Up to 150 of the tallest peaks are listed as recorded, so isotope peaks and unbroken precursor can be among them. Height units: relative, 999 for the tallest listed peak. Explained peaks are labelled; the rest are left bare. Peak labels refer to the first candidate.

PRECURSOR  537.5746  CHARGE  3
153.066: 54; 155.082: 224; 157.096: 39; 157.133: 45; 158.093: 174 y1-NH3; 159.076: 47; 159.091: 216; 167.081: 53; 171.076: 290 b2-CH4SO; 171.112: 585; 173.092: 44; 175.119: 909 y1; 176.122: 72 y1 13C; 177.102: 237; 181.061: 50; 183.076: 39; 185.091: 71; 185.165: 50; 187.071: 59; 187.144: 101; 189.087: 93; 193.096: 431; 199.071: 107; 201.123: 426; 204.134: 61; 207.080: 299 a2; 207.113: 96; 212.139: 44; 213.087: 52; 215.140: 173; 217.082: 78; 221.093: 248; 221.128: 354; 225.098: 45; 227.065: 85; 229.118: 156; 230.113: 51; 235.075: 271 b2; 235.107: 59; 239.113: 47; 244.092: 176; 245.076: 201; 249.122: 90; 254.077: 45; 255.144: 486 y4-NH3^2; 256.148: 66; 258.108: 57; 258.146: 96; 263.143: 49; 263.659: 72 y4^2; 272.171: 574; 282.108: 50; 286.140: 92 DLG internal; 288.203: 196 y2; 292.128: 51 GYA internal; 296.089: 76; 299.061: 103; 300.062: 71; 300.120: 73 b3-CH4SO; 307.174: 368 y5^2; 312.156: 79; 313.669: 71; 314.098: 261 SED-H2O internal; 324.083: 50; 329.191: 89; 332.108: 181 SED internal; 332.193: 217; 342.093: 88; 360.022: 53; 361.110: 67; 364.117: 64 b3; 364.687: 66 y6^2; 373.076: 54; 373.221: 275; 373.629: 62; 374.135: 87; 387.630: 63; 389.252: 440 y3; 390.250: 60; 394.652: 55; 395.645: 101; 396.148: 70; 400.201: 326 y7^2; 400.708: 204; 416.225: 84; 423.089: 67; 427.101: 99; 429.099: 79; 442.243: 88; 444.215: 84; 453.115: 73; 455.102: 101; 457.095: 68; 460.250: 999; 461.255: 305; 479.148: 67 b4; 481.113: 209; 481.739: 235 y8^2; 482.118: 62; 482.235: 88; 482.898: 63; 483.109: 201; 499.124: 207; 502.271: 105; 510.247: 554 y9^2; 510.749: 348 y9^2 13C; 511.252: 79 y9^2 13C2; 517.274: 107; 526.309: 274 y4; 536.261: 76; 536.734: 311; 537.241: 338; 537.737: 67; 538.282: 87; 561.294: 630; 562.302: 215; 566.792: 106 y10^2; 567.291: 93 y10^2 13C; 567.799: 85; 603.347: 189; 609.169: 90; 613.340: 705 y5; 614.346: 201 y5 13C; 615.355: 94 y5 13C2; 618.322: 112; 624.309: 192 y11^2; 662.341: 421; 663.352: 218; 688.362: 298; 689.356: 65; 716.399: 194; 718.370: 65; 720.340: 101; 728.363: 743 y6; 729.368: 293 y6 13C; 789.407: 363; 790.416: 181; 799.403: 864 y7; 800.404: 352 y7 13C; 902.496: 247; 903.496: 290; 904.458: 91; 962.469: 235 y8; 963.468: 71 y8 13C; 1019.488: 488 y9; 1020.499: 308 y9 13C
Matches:
- M(ox)SEDLGYADSHTIR: 0.99
Molecular formula: C66H103N19O26S
Monoisotopic mass: 1609.7042 Da
Explained intensity: 41%
Bond coverage: 12 of 13
Organism: Ruegeria pomeroyi
Looks chimeric with: AVLTDIQQGK [z=2] - 171.11 b2, 204.13 y2, 332.19 y3, 460.25 y4, 688.36 y6, 789.41 y7, 902.50 y8

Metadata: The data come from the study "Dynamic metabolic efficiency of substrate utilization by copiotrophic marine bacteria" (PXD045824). Organisms in this study: Alteromonas macleodii and Ruegeria pomeroyi DSS-3. Sample conditions: strain: DSS-3; material: cells; medium: acetate. Protease: trypsin. The peptides were measured on Orbitrap Fusion.